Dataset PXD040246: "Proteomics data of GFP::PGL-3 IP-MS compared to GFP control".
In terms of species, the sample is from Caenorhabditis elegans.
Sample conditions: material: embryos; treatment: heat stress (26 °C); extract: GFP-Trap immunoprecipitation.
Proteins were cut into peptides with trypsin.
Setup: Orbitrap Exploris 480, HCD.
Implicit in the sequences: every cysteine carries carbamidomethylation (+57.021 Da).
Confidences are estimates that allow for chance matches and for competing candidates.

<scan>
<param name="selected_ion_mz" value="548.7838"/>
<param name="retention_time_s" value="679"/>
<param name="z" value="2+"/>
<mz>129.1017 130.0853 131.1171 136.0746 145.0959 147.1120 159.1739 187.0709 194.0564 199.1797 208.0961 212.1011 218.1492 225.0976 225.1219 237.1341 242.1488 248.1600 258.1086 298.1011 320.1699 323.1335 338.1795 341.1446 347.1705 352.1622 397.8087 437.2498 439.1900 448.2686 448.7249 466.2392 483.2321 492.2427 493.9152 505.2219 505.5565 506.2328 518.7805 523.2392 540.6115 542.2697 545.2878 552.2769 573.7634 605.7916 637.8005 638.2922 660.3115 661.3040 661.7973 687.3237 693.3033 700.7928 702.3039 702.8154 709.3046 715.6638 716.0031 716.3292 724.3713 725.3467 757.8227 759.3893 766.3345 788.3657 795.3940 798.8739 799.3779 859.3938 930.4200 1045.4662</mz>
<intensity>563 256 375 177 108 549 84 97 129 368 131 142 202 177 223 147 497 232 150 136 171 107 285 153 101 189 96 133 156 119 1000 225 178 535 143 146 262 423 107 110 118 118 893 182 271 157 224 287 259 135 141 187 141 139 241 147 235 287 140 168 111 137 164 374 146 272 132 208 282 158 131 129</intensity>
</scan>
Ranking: {"ISHVDPETAK": "99%"}
Modifications: none
Chemical formula: C47H77N13O17
Calculated mass: 1095.5560 Da
Matched intensity: 37%
Source protein: Cyclin-dependent kinase 11.1 (cdk-11.1, Q09437)
Organism: Caenorhabditis elegans
Measured neutral mass: 1095.553 Da
Order not fixed by the main ion series: P6-T8
Fragment ions: y1+ at 147.1120; y2+ at 218.1492; y5+ at 545.2878; y6+ at 660.3115; y7+ at 759.3893; y8++ at 448.7249; y9++ at 492.2427; b3+ at 338.1795; b4+ at 437.2498; b5+ at 552.2769; y1-H2O+ at 129.1017; y1-NH3+ at 130.0853; y9-H2O++ at 483.2321; b3-H2O+ at 320.1699; internal-HVD at 352.1622; internal-SHVD at 439.1900